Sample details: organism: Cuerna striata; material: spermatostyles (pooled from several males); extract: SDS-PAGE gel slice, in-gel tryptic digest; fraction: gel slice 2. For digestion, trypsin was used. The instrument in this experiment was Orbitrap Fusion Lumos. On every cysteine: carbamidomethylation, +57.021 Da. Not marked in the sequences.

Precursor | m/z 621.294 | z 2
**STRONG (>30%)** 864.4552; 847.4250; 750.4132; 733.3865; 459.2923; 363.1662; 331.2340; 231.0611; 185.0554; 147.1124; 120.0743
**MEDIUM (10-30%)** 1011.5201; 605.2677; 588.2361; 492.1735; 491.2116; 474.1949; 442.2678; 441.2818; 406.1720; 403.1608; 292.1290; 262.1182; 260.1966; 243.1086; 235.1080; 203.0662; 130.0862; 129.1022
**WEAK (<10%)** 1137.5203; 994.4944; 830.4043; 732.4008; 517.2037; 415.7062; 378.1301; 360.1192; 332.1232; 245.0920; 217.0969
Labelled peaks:
ion	m/z
y(1) +K	147.1124
y(2) +I	260.1966
y(3) +A	331.2340
y(4) +Q	459.2923
y(6) +QY	750.4132
y(7) +N	864.4552
y(8) +F	1011.5201
b(2) +DD	231.0611
b(3) +F	378.1301
b(4) +N	492.1735
y(1)-H2O	129.1022
y(1)-NH3	130.0862
y(4)-H2O	441.2818
y(4)-NH3	442.2678
y(6)-NH3	733.3865
y(7)-NH3	847.4250
y(8)-NH3	994.4944
b(3)-H2O	360.1192
a(2)	203.0662
int(NQ)	243.1086
int(FN)	262.1182
int(QY)	292.1290
int(YQA)	363.1662
int(NQY)	406.1720
Candidate sequences: {"DDFNQYQAIK": "99%"}
Chemical formula: C55H80N14O19
Explained intensity: 70%
Cleavages seen: 7 of 9
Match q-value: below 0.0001
Source protein: Uncharacterized protein (g.33576, A0A1B6GL70)
Protein positions: 343-352